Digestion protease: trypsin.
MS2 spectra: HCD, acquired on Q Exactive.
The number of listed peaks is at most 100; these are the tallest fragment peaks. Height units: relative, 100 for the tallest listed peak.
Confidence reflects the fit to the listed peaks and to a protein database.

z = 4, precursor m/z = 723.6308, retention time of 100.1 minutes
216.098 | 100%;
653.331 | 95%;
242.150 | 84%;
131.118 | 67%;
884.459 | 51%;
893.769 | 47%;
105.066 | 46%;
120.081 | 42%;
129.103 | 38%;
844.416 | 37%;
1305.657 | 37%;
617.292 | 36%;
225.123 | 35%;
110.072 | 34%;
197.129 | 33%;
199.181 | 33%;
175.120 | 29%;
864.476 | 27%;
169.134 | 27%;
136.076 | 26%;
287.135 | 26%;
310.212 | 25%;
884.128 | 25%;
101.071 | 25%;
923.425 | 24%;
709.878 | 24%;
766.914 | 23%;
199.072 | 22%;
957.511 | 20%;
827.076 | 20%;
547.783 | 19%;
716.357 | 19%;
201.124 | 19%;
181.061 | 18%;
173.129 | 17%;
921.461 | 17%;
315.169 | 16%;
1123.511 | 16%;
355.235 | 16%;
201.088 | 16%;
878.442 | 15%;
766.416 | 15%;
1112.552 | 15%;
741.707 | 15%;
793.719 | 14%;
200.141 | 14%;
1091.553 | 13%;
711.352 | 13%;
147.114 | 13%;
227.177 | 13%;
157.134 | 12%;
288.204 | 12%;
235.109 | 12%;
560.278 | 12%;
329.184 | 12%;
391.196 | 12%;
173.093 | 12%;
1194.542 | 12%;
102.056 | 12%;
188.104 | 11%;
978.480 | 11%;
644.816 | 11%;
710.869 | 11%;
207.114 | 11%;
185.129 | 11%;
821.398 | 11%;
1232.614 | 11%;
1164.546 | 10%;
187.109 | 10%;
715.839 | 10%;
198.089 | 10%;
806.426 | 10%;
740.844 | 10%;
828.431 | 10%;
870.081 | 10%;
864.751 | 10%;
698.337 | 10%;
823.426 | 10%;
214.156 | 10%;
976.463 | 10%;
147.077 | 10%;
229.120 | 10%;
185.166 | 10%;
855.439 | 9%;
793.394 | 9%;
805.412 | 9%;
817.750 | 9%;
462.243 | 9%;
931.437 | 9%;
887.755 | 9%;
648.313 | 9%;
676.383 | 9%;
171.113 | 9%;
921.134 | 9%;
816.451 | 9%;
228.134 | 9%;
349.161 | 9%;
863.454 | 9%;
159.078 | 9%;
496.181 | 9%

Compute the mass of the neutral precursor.
Mass (neutral) 2890.494 Da, computed as (m/z − 1.00728) × 4.

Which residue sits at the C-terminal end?
Arginine, R.

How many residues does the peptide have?
25 residues long.

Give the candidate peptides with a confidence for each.
1. LQSLNIHDDQPVIIPNHLQVPESER (confidence 99%)

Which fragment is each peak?
175.120 is y1+; 391.196 is y3+; 617.292 is y5+; 716.357 is y6+; 844.416 is y7+; 957.511 is y8+; 547.783 is y9++; 1305.657 is y11+; 653.331 is y11++; 709.878 is y12++; 766.416 is y13++; 864.476 is y15++; 741.707 is y19+++; 884.128 is y23+++; 242.150 is b2+; 329.184 is b3+; 921.461 is b8+; 1164.546 is b10+; 863.454 is b23+++; 287.135 is y2-NH3+; 698.337 is y6-H2O+; 644.816 is y11-NH3++; 225.123 is b2-NH3+; 214.156 is a2+; 310.212 is int. PVI; 315.169 is int. SLN; 349.161 is int. PNH; 462.243 is int. IPNH; 496.181 is int. HDDQ; 101.071 is immonium Q; 102.056 is immonium E; 110.072 is immonium H; 766.914 is y13++ 13C; 884.459 is y23+++ 13C

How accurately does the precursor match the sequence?
Error +0.1 ppm vs. calculated m/z 723.6307.

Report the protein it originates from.
GBF-interacting protein 1 N-terminal domain-containing protein (AXG93_3415s1270, A0A176WEL4), residues 471 to 495.